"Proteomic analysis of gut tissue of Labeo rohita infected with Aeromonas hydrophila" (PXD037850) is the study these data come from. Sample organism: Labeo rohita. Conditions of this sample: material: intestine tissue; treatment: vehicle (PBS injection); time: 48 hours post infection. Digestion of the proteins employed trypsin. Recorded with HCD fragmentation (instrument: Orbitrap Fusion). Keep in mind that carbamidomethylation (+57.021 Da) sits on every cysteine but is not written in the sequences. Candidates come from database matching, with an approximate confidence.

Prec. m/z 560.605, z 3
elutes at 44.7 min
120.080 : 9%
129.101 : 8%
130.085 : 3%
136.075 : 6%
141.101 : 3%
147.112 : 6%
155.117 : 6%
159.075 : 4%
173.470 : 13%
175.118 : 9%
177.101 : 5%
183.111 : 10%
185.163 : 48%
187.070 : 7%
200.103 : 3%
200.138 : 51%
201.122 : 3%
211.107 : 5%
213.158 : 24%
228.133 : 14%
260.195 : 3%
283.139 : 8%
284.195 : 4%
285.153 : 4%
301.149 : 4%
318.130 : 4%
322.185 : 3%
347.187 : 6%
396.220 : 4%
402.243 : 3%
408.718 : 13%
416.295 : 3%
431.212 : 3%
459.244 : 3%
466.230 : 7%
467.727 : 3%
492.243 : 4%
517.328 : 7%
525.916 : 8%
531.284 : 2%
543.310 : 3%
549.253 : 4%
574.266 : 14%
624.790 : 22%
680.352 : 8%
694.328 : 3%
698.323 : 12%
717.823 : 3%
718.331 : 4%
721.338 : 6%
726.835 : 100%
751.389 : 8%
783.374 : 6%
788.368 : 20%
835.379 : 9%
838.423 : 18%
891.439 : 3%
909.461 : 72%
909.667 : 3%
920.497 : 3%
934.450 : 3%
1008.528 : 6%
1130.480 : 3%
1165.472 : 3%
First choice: NLGFTSEDREENIR
Probability: 99%
Mods: none
Elemental formula: C69H110N22O27
Explained intensity: 41%
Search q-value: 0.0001
Stretches of unproven order: S6-E7, R9-E10, N12-I13
Fragment assignments: 175.12 -> y1, 402.24 -> y3, 531.28 -> y4, 408.72 -> y6(2+), 466.23 -> y7(2+), 574.27 -> y9(2+), 624.79 -> y10(2+), 698.32 -> y11(2+), 726.84 -> y12(2+), 783.37 -> y13(2+), 228.13 -> b2, 285.15 -> b3, 717.82 -> y12-18(2+), 211.11 -> b2-17, 200.14 -> a2, 318.13 -> internal TSE, 120.08 -> immonium F